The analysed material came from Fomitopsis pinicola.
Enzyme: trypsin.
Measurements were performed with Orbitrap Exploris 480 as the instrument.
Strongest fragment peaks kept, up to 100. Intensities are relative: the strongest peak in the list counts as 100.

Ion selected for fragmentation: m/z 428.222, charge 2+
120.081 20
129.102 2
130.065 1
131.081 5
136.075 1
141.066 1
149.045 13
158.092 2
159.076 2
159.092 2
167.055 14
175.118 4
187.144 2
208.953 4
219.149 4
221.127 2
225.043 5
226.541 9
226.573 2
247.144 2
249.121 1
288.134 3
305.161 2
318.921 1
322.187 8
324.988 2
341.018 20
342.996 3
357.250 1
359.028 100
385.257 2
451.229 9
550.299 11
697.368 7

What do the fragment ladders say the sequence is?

With a charge of 2+, the precursor at m/z 428.222 amounts to 854.429 Da as a neutral molecule.

y series, read from the C-terminus, beginning at water plus a proton (19.018):
y1 175.118: +156.100 = R
y2 322.187: +147.069 = F
y3 451.229: +129.042 = E
y4 550.299: +99.070 = V
y5 697.368: +147.069 = F
The gap from the last y ion to the whole peptide (MH+) is 158.07, which corresponds to a gap, perhaps A + S, or G + T

Result: <158.07>FVEFR, incomplete where a mass is shown.

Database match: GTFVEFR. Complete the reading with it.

GT accounts for the 158.07 gap (calc. 158.069).
Whole peptide: calculated 854.429 Da, measured 854.429.

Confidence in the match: 99%
Ion assignments:
120.081: imm F
131.081: a2
141.066: b2-H2O
158.092: y1-NH3
159.076: b2
175.118: y1
288.134: b3-H2O
305.161: y2-NH3
322.187: y2
451.229: y3
550.299: y4
697.368: y5